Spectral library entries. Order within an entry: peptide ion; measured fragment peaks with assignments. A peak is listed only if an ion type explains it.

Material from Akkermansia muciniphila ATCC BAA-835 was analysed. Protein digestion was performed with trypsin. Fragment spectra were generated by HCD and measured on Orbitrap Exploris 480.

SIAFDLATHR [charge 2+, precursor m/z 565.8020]
```
110.071 [32] <Imm-H>,
120.081 [153] <Imm-F>,
157.134 [11] <int(IA-CO)>,
173.128 [1000] <a2>,
175.119 [108] <y1>,
185.128 [22] <int(IA)>,
191.118 [102] <int(AF-CO)>,
201.123 [512] <b2>,
219.113 [47] <int(AF)>,
254.153 [12] <b3-H2O>,
263.104 [28] <int(FD)>,
272.160 [221] <b3>,
295.151 [17] <y2-NH3>,
299.178 [13] <y5++>,
312.178 [45] <y2>,
334.140 [105] <int(AFD)>,
356.691 [28] <y6++>,
376.187 [13] <int(FDL)>,
396.200 [14] <y3-NH3>,
413.225 [118] <y3>,
419.229 [18] <b4>,
430.224 [110] <y7++>,
447.222 [15] <int(IAFD)>,
456.739 [14] <y8-H2O++>,
465.743 [195] <y8++>,
467.235 [15] <y4-NH3>,
484.262 [258] <y4>,
522.284 [23] <y9++>,
534.260 [22] <b5>,
556.797 [12] <p-H2O++>,
580.321 [11] <y5-NH3>,
597.347 [385] <y5>,
694.363 [19] <y6-H2O>,
695.342 [26] <y6-NH3>,
712.374 [546] <y6>,
841.433 [20] <y7-H2O>,
842.422 [15] <y7-NH3>,
859.443 [489] <y7>,
912.471 [26] <y8-H2O>,
913.456 [38] <y8-NH3>,
930.479 [985] <y8>
```
P(correct): 99%

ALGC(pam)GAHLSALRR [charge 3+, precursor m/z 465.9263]
```
110.071 [50] <Imm-H>,
112.087 [19] <Imm-R-NH3>,
157.133 [309] <a2>,
158.093 [15] <y1-NH3>,
173.128 [33] <int(LS-CO)>,
175.119 [124] <y1>,
185.128 [73] <b2>,
201.124 [14] <int(LS)>,
385.544 [23] <y10+++>,
404.553 [23] <y11+++>,
418.247 [23] <y7-NH3++>,
426.762 [41] <y7++>,
442.249 [50] <y12+++>,
462.279 [23] <y8++>,
482.276 [20] <y9-NH3++>,
490.791 [187] <y9++>,
569.302 [22] <y10-NH3++>,
577.814 [124] <y10++>,
585.346 [28] <y5-NH3>,
597.323 [35] <y11-H2O++>,
597.813 [122] <y11-NH3++>,
602.378 [22] <y5>,
606.325 [1000] <y11++>,
662.866 [73] <y12++>,
698.437 [21] <y6-NH3>,
715.458 [15] <y6>
```
P(correct): 90%